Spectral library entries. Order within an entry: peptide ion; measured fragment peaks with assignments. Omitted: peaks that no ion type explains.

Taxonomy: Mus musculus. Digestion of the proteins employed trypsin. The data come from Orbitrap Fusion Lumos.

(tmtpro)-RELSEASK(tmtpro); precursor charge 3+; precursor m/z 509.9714
305.214 36 intact tag,
451.319 58 y1,
538.351 100 y2,
562.361 33 a2,
573.330 80 b2-NH3,
590.357 21 b2,
609.388 75 y3,
738.430 20 y4,
773.447 31 b4-NH3,
825.464 24 y5,
891.520 80 a5,
902.487 30 b5-NH3,
919.515 99 b5,
962.559 31 a6,
990.552 40 b6,
1049.586 27 y7-H2O,
1067.582 18 y7,
1077.583 46 b7
Match confidence: 0.99